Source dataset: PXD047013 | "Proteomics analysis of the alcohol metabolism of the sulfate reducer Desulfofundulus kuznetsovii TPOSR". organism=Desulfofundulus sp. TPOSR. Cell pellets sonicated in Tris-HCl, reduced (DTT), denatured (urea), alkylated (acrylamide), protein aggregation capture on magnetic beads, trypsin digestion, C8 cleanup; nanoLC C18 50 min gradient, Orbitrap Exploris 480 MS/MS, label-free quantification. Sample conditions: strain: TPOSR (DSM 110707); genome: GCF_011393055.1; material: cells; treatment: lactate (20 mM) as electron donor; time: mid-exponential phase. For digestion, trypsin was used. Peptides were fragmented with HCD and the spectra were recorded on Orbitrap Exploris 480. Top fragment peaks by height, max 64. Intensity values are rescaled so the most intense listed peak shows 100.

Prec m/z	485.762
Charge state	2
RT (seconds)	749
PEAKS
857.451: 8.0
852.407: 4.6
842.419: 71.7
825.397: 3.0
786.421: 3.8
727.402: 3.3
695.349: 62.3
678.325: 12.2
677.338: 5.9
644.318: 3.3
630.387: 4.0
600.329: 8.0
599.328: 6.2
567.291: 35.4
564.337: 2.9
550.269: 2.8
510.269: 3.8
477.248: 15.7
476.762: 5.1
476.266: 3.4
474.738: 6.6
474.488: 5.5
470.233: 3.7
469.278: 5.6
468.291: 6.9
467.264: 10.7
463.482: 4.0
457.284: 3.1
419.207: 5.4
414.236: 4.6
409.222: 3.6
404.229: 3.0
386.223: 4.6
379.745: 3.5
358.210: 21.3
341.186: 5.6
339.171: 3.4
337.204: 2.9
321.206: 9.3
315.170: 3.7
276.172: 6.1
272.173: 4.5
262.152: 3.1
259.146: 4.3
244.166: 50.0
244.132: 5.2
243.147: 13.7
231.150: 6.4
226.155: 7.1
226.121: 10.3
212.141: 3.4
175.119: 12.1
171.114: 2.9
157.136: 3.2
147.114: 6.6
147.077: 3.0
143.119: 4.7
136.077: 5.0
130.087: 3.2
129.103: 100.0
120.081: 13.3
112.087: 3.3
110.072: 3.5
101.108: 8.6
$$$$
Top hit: KFQGTFSR [0.99]
Calculated monoisotopic mass: 969.5032 Da | From protein: GTPase, G3E family (SAMN02745219_02117, A0A1M6HVM2) | Protein positions: 225-232 | Order not shown by the fragments: none
Annotation:
- 175.119: y1
- 262.152: y2
- 409.222: y3
- 510.269: y4
- 567.291: y5
- 695.349: y6
- 842.419: y7
- 276.172: b2
- 404.229: b3
- 550.269: y5-NH3
- 677.338: y6-H2O
- 678.325: y6-NH3
- 339.171: y6-H2O(2+)
- 825.397: y7-NH3
- 259.146: b2-NH3
- 386.223: b3-H2O
- 101.108: a1
- 477.248: parent-NH3(2+)
- 112.087: imm(R-NH3)
- 120.081: imm(F)